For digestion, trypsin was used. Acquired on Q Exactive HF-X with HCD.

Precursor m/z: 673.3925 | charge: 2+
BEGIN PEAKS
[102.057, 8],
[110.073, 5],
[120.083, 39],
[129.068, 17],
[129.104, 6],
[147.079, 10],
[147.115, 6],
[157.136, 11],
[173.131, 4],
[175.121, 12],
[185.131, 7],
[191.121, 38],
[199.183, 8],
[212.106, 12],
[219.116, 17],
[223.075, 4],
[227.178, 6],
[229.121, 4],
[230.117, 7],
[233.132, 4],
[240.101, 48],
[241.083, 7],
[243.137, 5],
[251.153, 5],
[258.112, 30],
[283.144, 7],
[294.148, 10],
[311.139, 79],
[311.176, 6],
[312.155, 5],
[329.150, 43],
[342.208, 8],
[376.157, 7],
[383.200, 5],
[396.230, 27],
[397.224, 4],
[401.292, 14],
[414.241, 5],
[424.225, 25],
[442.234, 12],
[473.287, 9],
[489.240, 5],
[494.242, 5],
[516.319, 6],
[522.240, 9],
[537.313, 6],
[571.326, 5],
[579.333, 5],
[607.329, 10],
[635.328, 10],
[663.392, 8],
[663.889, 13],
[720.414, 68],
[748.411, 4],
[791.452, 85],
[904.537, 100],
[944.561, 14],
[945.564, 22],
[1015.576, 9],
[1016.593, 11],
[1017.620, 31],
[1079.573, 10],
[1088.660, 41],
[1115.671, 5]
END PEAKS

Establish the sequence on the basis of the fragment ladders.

The precursor, m/z 673.3925 with charge state 2+, has neutral mass 1344.770 Da.

y ladder, starting at 19.018 for water plus a proton, read from the C-terminus:
y1 175.121: +156.103 = R
y3 401.292: +226.171 = a mass that would fit L/I + L/I
y4 516.319: +115.027 = D
y5 663.392: +147.073 = F
y6 720.414: +57.022 = G
y7 791.452: +71.038 = A
y8 904.537: +113.085 = L/I
y9 1017.620: +113.083 = L/I
y10 1088.660: +71.040 = A
From the final y ion to the whole peptide (MH+): 257.12 = tentatively A + W, or E + K, or E + Q, order unknown

b ladder, starting at 1.007 for a proton, read from the N-terminus:
b2 258.112: +257.105 = tentatively A + W, or E + Q, order unknown
b3 329.150: +71.038 = A
b4 442.234: +113.084 = L/I

Together the steps give (257.105 Da)ALLAGFD(226.171 Da)R, with each open stretch written as its mass. I and L are not distinguished.

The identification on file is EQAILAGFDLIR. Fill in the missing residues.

EQ accounts for the 257.105 gap (calc. 257.101).
LI accounts for the 226.171 gap (calc. 226.168).
Its calculated mass is 1344.740 Da, and the precursor gives 1344.770.

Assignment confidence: 0.90
Fragment matches: 102.06 is a1 | 120.08 is F immonium | 129.07 is AG internal | 157.14 is AI-CO internal | 175.12 is y1 | 185.13 is AI internal | 199.18 is IL-CO internal | 227.18 is IL internal | 229.12 is DL internal | 230.12 is a2 | 240.10 is b2-H2O | 241.08 is b2-NH3 | 258.11 is b2 | 311.14 is b3-H2O | 329.15 is b3 | 342.21 is DLI internal | 396.23 is y7^2 | 401.29 is y3 | 414.24 is a4 | 424.23 is b4-H2O | 442.23 is b4 | 516.32 is y4 | 537.31 is b5-H2O | 663.39 is y5 | 720.41 is y6 | 791.45 is y7 | 904.54 is y8 | 1017.62 is y9 | 1088.66 is y10